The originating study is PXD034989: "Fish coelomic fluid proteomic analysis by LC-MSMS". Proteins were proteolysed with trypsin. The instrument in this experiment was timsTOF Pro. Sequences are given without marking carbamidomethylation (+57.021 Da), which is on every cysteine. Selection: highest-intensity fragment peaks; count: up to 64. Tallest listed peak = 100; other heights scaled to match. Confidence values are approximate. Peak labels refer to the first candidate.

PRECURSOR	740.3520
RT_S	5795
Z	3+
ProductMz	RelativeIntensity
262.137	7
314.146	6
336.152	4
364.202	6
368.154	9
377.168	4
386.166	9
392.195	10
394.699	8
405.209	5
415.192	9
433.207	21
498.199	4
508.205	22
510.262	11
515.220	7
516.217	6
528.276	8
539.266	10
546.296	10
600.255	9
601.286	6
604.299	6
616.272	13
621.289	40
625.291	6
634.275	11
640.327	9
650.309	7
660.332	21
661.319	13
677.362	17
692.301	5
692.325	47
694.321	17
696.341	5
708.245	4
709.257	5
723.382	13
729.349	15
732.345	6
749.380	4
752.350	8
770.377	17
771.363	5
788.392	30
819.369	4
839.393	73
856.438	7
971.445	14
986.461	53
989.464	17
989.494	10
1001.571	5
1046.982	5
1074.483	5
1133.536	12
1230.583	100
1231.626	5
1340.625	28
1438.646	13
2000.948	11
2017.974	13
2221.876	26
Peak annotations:
1230.583  y10
839.393  y7
986.461  y8
692.325  y6
621.289  y5
1340.625  y11-H2O
508.205  y4
433.207  internal PSFT
660.332  internal PSFTLN
989.464  b9
729.349  b7-H2O
616.272  b6-H2O
723.382  internal PFFFAL
2017.974  y17
1133.536  y9
634.275  b6
2000.948  y17-NH3
392.195  internal PFF
539.266  internal PFFF
368.154  b4-H2O
386.166  b4
515.220  b5-H2O
262.137  y2
377.168  y3
336.152  internal SFT
Assignment: SNPSFTLNQPFFFALMDDK 99%
Modified residues: none
Monoisotopic mass: 2218.0405 Da
Precursor error: -2.8 ppm
Intensity explained: 62%
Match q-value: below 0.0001
Observed mass: 2218.034 Da